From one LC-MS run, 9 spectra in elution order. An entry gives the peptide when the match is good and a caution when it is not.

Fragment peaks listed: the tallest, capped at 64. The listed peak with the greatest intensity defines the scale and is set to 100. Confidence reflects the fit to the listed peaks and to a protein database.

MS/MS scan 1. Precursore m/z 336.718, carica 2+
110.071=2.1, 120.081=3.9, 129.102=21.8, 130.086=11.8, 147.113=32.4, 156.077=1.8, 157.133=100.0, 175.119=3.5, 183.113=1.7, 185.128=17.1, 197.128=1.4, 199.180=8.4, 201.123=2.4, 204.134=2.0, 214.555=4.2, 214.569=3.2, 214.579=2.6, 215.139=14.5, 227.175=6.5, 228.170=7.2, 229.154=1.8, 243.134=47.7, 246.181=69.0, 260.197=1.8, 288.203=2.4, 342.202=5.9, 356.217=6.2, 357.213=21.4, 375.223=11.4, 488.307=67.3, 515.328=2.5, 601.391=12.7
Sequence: AIIATLA
Certainty: 0.05
Other contenders: ALLATLA 0.05; ALIATLA 0.05; ALIATIA 0.05
Fragment annotation for the leading candidate: a2 (157.133); b2 (185.128); TL-H2O internal (197.128); II-CO internal (199.180); TL internal (215.139); II internal (227.175); y4-H2O (357.213); y4 (375.223); y5 (488.307); y6 (601.391)

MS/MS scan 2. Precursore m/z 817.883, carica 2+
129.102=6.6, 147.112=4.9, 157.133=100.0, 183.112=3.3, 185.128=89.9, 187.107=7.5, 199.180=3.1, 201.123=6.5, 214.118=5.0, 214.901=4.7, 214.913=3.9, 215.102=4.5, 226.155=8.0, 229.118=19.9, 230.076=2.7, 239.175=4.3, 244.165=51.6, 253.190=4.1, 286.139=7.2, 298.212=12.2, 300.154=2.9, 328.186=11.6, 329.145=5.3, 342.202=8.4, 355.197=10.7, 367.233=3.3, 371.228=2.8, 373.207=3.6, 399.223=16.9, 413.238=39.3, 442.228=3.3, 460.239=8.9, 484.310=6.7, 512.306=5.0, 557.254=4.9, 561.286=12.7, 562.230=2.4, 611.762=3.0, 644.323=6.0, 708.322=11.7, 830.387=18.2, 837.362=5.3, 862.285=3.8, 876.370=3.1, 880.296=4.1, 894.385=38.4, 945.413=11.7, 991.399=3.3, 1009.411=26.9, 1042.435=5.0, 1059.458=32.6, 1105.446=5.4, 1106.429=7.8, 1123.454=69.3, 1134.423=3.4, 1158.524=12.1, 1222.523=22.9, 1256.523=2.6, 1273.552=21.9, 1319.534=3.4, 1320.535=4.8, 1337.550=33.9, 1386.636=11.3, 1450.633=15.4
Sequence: none found

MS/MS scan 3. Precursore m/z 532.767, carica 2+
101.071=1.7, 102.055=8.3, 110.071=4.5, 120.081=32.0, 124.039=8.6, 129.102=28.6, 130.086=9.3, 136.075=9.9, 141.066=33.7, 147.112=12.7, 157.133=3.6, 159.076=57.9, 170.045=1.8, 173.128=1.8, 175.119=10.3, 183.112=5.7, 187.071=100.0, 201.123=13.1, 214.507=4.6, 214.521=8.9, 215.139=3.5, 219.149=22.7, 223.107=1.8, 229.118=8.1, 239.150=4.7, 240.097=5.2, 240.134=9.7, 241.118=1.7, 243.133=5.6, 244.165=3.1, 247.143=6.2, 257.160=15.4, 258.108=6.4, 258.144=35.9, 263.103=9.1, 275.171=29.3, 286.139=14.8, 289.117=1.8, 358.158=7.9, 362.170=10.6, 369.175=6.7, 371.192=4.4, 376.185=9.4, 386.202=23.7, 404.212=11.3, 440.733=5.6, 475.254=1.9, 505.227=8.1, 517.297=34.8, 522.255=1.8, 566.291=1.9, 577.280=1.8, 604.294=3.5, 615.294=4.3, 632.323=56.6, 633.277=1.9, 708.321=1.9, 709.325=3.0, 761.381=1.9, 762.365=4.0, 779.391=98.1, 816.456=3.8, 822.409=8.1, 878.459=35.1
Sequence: GEVFDLEQK
Certainty: 0.99
Modifications: none | Monoisotopic mass: 1063.5186 Da | Residues the ladder does not order: G1-E2
Fragment annotation: Q immonium (101.071); E immonium (102.055); F immonium (120.081); y1-H2O (129.102); y1-NH3 (130.086); y1 (147.112); a2 (159.076); b2 (187.071); EV-CO internal (201.123); LE-CO internal (215.139); VF-CO internal (219.149); EV internal (229.118); EQ-H2O internal (240.097); LE internal (243.133); VF internal (247.143); y2-H2O (257.160); EQ internal (258.108); a3 (258.144); FD internal (263.103); y2 (275.171); b3 (286.139); DLE internal (358.158); VFD internal (362.170); LEQ internal (371.192); EVF internal (376.185); y3-H2O (386.202); y3 (404.212); VFDL internal (475.254); FDLE internal (505.227); y4 (517.297); y5-NH3 (615.294); y5 (632.323); y6-H2O (761.381); y6-NH3 (762.365); y6 (779.391); y7 (878.459)

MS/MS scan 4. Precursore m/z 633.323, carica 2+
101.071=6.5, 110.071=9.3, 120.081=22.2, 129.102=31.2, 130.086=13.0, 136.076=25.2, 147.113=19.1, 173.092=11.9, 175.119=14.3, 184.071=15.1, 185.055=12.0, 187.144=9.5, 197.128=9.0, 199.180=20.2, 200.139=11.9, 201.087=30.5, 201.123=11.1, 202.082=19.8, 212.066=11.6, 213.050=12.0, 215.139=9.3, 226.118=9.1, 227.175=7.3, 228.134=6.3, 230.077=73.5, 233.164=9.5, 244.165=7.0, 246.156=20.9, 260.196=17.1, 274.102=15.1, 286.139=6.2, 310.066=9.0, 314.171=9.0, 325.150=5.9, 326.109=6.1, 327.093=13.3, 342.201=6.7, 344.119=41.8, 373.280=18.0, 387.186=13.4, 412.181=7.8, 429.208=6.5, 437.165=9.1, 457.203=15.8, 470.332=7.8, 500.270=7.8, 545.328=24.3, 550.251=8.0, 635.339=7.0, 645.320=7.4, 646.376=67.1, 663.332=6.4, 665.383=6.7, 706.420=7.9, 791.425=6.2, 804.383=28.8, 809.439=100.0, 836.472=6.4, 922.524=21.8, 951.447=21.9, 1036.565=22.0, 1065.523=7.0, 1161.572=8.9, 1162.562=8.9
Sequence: LSDDELLAYAR
Certainty: 0.55
Fragment annotation: Y immonium (136.076); y1 (175.119); b2 (201.123); y2 (246.156); y6 (706.420); y9 (1065.523)

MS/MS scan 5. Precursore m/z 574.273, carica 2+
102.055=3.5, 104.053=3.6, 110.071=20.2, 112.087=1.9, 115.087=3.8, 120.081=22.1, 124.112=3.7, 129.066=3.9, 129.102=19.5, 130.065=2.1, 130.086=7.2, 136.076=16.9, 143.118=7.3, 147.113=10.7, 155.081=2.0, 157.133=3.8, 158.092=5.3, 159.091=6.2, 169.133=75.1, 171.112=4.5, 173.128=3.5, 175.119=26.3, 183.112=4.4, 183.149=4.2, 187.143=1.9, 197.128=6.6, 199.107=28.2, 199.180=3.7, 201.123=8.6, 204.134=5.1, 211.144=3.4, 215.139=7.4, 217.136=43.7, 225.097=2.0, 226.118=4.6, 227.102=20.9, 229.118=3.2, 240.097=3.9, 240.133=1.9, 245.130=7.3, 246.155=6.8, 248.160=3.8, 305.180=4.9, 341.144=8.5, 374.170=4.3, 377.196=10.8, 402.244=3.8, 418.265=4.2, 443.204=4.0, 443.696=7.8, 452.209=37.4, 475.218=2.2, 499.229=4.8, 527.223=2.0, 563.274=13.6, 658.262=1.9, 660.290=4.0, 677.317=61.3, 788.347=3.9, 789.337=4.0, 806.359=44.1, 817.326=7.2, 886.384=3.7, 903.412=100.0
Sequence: LMPENWMAR
Certainty: 0.99
Modifications: none | Monoisotopic mass: 1146.5314 Da | Residues the ladder does not order: L1-M2
Fragment annotation: E immonium (102.055); M immonium (104.053); R-NH3 immonium (112.087); y1-NH3 (158.092); W immonium (159.091); y1 (175.119); PE-CO internal (199.107); a2 (217.136); PE internal (227.102); b2 (245.130); y2 (246.155); PEN internal (341.144); y3 (377.196); y7-H2O(2+) (443.204); y7-NH3(2+) (443.696); y7(2+) (452.209); PENW internal (527.223); y4 (563.274); PENWM internal (658.262); y5-NH3 (660.290); y5 (677.317); y6-H2O (788.347); y6-NH3 (789.337); y6 (806.359); y7-NH3 (886.384); y7 (903.412)

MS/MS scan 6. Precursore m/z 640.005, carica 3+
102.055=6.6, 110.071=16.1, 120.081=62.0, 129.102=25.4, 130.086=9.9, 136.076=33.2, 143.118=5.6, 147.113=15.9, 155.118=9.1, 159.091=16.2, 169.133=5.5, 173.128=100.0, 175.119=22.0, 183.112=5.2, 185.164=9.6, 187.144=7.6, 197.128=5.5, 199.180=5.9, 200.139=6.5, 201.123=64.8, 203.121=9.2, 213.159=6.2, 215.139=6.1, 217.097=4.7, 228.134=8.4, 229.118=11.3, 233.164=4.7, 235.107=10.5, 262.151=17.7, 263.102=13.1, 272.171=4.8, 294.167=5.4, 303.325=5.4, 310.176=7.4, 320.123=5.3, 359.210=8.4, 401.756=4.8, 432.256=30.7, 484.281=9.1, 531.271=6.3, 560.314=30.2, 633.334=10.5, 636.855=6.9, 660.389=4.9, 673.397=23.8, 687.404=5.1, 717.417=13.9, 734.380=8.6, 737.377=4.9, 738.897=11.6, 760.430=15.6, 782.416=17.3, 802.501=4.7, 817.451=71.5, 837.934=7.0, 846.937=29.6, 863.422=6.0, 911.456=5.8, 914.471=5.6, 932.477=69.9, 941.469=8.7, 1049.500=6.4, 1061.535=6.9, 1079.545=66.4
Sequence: HRPVGLGIM[Oxidation]GFQDALYK
Certainty: 0.90
Modifications: oxidation on M9 | Monoisotopic mass: 1916.9931 Da | Residues the ladder does not order: H1-R2, P3-L6, I8-M9, G10-F11, Q12-L15
Fragment annotation: H immonium (110.071); F immonium (120.081); y1-H2O (129.102); y1-NH3 (130.086); Y immonium (136.076); y1 (147.113); b2 (294.167); y2 (310.176); b7(2+) (359.210); b6 (660.389); b7 (717.417); y6 (737.377); y8 (941.469)

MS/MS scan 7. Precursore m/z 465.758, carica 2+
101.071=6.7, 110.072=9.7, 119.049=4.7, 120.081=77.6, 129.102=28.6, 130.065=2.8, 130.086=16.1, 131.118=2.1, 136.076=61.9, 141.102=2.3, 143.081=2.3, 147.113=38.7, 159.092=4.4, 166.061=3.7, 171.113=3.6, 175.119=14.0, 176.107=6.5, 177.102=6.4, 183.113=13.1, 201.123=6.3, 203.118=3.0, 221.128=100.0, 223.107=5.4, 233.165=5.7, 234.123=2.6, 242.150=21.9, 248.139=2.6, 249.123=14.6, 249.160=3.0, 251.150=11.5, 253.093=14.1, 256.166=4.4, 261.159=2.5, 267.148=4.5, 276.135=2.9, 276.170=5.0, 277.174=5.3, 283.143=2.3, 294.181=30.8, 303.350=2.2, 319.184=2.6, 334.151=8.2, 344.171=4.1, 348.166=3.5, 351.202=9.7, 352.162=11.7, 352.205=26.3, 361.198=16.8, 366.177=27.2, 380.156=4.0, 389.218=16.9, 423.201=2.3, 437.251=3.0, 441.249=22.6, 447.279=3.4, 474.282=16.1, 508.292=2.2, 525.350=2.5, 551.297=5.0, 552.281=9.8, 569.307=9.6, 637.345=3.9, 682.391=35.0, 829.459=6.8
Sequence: TFLQFFK
Certainty: 0.98
Modifications: none | Monoisotopic mass: 929.5011 Da | Residues the ladder does not order: none
Fragment annotation: Q immonium (101.071); F immonium (120.081); y1-H2O (129.102); y1-NH3 (130.086); y1 (147.113); a2 (221.128); FL-CO internal (233.165); LQ internal (242.150); QF-CO internal (248.139); b2 (249.123); FL internal (261.159); QF internal (276.135); y2-H2O (276.170); y2 (294.181); FLQ internal (389.218); QFF internal (423.201); y3 (441.249); y4-H2O (551.297); y4-NH3 (552.281); y4 (569.307); y5 (682.391); y6 (829.459)

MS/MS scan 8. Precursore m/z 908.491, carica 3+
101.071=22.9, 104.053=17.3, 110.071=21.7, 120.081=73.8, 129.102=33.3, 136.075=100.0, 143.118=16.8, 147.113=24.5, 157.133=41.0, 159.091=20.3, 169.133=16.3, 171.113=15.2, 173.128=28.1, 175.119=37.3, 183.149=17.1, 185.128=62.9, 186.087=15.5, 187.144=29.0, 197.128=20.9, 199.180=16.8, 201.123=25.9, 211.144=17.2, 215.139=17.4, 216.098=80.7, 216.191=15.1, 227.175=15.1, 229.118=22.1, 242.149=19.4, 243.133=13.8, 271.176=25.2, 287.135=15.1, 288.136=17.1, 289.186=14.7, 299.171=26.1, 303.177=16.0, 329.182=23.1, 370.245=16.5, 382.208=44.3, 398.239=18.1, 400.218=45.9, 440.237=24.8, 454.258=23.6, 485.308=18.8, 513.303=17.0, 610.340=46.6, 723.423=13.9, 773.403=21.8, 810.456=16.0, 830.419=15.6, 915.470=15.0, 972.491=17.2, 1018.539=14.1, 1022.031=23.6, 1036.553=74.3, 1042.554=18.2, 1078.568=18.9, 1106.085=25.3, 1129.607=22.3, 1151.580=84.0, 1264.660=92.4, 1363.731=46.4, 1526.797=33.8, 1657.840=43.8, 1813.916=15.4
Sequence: LASQIGAGLVGVMYVLDEPSIGLHQR
Certainty: 0.99
Modifications: none | Monoisotopic mass: 2722.4476 Da | Residues the ladder does not order: L1-A2, S3-Q4, G6-V10, G11-V12, G22-L23
Fragment annotation: Q immonium (101.071); M immonium (104.053); H immonium (110.071); Y immonium (136.075); IG-CO internal (143.118); a2 (157.133); IG internal (171.113); SI-CO internal (173.128); y1 (175.119); b2 (185.128); GAG internal (186.087); SI internal (201.123); SQ internal (216.098); LD internal (229.118); QI internal (242.149); ASQ internal (287.135); GVM internal (288.136); QIG internal (299.171); y2 (303.177); SQI internal (329.182); b4-H2O (382.208); b4 (400.218); y3 (440.237); y8(2+) (454.258); a5 (485.308); b5 (513.303); y5 (610.340); y6 (723.423); y7 (810.456); y9-H2O (1018.539); y9 (1036.553); y21(2+) (1106.085); y10 (1151.580); y11 (1264.660); y12 (1363.731); y13 (1526.797); y14 (1657.840); y16 (1813.916)

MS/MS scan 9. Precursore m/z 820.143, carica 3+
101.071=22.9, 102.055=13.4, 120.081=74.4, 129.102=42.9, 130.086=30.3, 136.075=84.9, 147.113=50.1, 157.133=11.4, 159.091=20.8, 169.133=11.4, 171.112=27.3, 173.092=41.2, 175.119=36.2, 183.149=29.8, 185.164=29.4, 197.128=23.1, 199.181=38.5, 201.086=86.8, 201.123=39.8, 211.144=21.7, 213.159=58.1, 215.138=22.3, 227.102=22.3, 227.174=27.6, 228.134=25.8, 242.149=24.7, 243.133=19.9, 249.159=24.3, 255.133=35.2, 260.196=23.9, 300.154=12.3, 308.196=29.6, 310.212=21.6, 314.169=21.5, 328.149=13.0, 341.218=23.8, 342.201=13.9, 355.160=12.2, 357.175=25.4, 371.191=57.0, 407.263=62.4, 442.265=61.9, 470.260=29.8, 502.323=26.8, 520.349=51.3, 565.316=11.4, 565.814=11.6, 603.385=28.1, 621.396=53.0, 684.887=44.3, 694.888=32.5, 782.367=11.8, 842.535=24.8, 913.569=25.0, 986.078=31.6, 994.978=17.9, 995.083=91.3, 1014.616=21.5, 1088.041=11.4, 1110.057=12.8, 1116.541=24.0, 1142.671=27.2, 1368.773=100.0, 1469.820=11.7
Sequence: unknown

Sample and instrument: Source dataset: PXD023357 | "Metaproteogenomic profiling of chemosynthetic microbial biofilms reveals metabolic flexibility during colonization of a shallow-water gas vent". Proteins extracted in Laemmli buffer with DTT, sonication, 95 °C, then urea; SDS-PAGE in-gel tryptic digest; label-free nanoLC-MS/MS on C18 with Q Exactive HF, data-dependent top-20 HCD; X!Tandem search against metagenomes. Experimental condition: organism: microbial mat metagenome (Epsilon- and Gammaproteobacteria); material: filamentous microbial biofilm; setting: shallow-water marine gas vent, about 3 m depth; extract: total protein, Laemmli buffer and urea, in-gel trypsin digest; method: label-free nanoLC-MS/MS, C18, Q Exactive HF, data-dependent acquisition. Proteins were subjected to digestion with trypsin.